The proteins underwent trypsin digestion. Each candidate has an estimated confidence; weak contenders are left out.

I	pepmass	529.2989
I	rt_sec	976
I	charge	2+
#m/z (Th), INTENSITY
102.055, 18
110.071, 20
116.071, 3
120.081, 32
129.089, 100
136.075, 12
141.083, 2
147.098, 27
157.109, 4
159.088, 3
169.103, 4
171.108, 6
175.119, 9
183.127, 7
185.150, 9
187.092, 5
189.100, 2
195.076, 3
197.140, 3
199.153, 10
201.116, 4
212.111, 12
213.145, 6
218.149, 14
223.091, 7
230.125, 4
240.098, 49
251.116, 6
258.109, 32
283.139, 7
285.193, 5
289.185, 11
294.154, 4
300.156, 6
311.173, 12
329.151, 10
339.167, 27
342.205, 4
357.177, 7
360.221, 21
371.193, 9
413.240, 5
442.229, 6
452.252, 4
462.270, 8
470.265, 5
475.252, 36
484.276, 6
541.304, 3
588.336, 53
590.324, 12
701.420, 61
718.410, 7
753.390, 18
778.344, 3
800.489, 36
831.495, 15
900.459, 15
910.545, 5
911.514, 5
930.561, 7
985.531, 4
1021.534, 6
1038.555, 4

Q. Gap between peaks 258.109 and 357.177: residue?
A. The spacing comes out at 99.068. That corresponds to valine (V), residue mass 99.068.

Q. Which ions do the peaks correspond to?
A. y2 +AK (218.149), y3 +A (289.185), y4 +A (360.221), y5 +D (475.252), y6 +I (588.336), y7 +L (701.420), y8 +V (800.489), b2 +EQ (258.109), b3 +V (357.177), b4 +L (470.265), y7-H2O++ (342.205), y9-H2O (910.545), y9-NH3 (911.514), b2-H2O (240.098), b3-H2O (339.167), b4-H2O (452.252), a1 (102.055), internal-IDA (300.156), internal-IDAA (371.193), internal-LIDA (413.240)

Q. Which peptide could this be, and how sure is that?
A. EQVLIDAAAK (firm)

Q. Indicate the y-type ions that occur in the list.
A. y2, y3, y4, y5, y6, y7 and y8.

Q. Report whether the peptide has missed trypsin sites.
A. None present.

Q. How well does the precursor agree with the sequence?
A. Since the calculated m/z is 529.2980, the error works out to +1.6 ppm.